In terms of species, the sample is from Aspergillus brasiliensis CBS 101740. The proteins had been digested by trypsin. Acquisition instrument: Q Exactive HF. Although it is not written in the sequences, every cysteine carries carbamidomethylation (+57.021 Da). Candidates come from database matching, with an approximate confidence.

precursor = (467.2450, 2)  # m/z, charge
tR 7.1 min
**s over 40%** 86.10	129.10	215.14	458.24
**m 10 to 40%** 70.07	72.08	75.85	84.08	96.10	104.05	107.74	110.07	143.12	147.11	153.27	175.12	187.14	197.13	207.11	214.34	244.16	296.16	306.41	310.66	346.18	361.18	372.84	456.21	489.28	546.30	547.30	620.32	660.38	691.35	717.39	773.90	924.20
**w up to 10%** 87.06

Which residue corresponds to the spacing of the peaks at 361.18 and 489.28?
Peak-to-peak difference 128.10; matches lysine (K), residue mass 128.09.

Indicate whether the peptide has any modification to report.
Nope.

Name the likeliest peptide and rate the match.
  ELAMKGER 0.98

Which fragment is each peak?
| m/z | ion |
|---|---|
| 86.10 | Imm-L/I |
| 215.14 | a2 |
| 458.24 | prec-H2O(2+) |
| 175.12 | y1 |
| 691.35 | y6 |
| 489.28 | y4 |
| 620.32 | y5 |
| 361.18 | y3 |
| 104.05 | Imm-M |
| 346.18 | y6(2+) |
| 84.08 | Imm-K-NH3 |
| 296.16 | b3-H2O |
| 310.66 | y5(2+) |

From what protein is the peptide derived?
Uncharacterized protein (ASPBRDRAFT_119451, A0A1L9USW0), residues 755 to 762.

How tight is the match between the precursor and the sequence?
Expected m/z 467.2448; deviation +0.5 ppm.

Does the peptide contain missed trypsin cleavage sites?
Yes, 1; the enzyme did not cut after K5.

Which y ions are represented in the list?
y1, y3, y4, y5 and y6.